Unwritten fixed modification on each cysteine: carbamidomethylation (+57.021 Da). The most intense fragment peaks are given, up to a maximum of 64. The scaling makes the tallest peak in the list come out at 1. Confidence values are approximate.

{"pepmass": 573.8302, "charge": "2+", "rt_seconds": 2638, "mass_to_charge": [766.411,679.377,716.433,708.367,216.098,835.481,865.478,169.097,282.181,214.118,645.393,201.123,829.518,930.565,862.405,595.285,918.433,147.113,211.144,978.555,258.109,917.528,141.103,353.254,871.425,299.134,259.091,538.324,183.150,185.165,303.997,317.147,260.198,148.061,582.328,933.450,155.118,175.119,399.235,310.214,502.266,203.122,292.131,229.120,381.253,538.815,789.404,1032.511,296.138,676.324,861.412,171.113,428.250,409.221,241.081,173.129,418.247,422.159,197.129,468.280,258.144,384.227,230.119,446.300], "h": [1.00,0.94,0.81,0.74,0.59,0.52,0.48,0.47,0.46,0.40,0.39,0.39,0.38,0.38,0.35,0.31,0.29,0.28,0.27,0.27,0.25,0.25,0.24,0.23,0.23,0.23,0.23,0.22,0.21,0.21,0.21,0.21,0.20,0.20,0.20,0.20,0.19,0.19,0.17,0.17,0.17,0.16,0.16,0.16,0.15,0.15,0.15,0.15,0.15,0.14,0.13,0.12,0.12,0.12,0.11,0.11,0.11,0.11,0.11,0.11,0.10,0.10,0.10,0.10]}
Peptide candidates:
1) APLVSPPGPPSK 0.99
Modifications: none
Elemental formula: C53H87N13O15
Mass error: +1.2 ppm
Cleavages seen: 7 of 11
From protein: WAS/WASL interacting protein family member 3 (WIPF3, A0A3Q1MM77)
Taxon: Bos taurus
Measured neutral mass: 1145.646 Da
Residues whose order the peaks leave open: A1-P2, P7-G8, P9-S11
What each peak is: a2 = 141.103, y1 = 147.113, b2 = 169.097, b3 = 282.181, int(PLV) = 310.214, a4 = 353.254, b4 = 381.253, y4 = 428.250, b5 = 468.280, y6 = 582.328, y7 = 679.377, y8 = 766.411, y9 = 865.478, y10 = 978.555

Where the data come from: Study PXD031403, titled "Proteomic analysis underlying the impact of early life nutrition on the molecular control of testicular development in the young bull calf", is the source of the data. Taxonomy: Bos taurus. enzyme=trypsin. Data were collected with HCD fragmentation on Q Exactive.